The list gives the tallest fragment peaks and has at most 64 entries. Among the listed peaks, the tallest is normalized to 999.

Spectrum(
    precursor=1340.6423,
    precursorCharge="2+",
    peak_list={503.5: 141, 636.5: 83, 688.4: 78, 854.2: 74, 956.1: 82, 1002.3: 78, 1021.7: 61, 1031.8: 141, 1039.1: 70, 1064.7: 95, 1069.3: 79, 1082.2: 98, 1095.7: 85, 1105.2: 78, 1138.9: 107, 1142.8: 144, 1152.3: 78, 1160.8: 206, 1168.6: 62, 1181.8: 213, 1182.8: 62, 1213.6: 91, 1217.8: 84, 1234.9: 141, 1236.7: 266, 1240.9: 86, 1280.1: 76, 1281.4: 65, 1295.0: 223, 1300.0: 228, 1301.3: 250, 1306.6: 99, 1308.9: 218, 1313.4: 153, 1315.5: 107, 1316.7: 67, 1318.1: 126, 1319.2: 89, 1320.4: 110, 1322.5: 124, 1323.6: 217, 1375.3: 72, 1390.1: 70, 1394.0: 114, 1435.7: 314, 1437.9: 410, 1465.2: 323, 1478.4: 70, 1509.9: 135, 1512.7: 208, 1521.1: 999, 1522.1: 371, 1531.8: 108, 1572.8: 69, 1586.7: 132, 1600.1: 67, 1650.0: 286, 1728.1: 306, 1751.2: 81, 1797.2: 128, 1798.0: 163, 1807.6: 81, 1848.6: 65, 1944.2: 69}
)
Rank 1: DEDIYTFFEPELPFLDAAVFSSK
Estimated confidence: 0.90
Chemical formula: C127H178N24O40 | Error: +2.5 ppm | Cleavages seen: 6 of 22 | Protein: alpha,alpha-trehalose-phosphate synthase (UDP-forming) (TPS2, D8T2E5) | Species: Selaginella moellendorffii | Measured neutral mass: 2679.270 Da | Stretches of unproven order: D1-Y5, T6-F7, P10-E11, P13-K23
Explained peaks: 636.5 = b5, 1031.8 = b8, 1142.8 = b9-H2O, 1152.3 = y20-H2O++, 1160.8 = b9, 1181.8 = y11, 1182.8 = y11 iso1, 1295.0 = y12, 1521.1 = y14, 1522.1 = y14 iso1, 1650.0 = y15, 1797.2 = y16, 1798.0 = y16 iso1

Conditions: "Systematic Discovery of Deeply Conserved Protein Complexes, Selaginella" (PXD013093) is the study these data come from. The biological source of the sample is Selaginella moellendorffii. Sample details: run type: fraction series; material: green tissue; extract: native protein extract, size exclusion chromatography; fraction: SEC fraction 12. The proteins were cleaved with trypsin. MS instrument: Orbitrap Fusion Lumos. Fragments were measured at unit resolution, so match them within 0.5 m/z.